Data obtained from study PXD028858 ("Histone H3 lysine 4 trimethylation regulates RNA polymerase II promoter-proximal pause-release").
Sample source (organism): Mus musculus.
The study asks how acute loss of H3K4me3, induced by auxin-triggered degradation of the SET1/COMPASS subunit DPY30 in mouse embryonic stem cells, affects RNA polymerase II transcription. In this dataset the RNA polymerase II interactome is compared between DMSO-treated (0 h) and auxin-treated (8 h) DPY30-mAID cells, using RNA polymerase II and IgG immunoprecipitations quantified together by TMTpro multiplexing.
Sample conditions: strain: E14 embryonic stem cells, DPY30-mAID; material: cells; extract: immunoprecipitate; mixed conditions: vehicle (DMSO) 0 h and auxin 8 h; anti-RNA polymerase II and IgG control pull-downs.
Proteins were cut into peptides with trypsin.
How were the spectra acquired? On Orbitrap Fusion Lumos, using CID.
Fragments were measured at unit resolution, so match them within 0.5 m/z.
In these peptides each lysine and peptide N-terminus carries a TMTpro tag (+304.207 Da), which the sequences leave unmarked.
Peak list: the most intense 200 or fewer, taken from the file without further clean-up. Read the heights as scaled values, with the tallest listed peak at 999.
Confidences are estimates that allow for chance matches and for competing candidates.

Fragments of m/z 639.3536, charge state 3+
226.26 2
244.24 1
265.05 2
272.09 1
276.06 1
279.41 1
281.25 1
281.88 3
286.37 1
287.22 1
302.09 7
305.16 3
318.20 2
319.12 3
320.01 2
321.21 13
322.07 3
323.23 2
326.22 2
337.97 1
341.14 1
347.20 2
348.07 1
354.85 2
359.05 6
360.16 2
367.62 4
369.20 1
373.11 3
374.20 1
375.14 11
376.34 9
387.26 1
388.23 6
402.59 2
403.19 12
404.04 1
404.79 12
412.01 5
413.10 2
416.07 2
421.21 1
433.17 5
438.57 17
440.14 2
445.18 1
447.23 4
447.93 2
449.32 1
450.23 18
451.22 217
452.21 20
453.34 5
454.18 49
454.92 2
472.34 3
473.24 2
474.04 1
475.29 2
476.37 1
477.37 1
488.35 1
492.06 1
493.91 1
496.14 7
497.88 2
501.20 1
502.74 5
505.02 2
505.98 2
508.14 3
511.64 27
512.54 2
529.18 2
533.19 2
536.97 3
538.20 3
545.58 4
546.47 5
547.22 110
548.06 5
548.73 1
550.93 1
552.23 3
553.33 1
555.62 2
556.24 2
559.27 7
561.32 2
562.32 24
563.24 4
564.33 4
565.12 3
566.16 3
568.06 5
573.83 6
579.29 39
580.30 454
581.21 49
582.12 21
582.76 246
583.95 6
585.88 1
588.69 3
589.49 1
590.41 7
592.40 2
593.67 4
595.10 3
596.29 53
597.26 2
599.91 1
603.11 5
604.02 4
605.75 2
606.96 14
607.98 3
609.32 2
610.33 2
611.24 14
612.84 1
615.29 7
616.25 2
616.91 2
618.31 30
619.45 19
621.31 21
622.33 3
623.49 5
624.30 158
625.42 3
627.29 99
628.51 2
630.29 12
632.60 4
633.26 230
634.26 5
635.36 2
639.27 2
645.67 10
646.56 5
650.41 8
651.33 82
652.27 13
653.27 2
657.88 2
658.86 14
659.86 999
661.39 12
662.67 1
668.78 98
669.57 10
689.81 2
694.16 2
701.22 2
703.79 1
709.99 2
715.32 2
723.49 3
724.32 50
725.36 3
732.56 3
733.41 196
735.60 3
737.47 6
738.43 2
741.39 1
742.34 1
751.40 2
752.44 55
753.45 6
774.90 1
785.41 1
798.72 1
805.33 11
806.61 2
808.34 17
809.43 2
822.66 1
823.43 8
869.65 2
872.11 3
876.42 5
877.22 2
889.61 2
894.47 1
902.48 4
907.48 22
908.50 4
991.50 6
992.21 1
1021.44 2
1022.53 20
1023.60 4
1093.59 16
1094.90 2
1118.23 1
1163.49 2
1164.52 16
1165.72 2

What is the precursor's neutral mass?
The m/z less the proton mass (1.00728), all multiplied by 3, is 1915.039 Da.

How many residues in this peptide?
Length: 13 residues.

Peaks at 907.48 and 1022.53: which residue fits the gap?
Between the peaks lies a gap of 115.05, matching aspartate (D), for which the residue mass is 115.03.

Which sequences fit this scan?
TTTEAVDAATAEK - 99%

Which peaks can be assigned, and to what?
b(11)-H2O²⁺ 659.86, y(2) 580.30, b(9)²⁺ 582.76, b(10)²⁺ or y(3)-H2O 633.26, y(1) 451.22, b(12)²⁺ 733.41, b(10)-H2O²⁺ 624.30, b(8)²⁺ 547.22, b(11)²⁺ 668.78, y(3) 651.33, y(4) 752.44, b(12)-H2O²⁺ 724.32, y(2) iso1 581.21, b(6)²⁺ 454.18, b(7)²⁺ 511.64, y(2)-H2O 562.32, b(6) 907.48, b(7) 1022.53, y(1) iso1 452.21, y(3) iso1 652.27, y(4) iso1 753.45, b(6) iso1 908.50, y(2)-H2O iso1 563.24, b(7) iso1 1023.60

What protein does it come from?
Immunoglobulin G-binding protein G (spg, P06654, Streptococcus sp.), residues 242 to 254.

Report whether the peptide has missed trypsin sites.
The peptide contains none.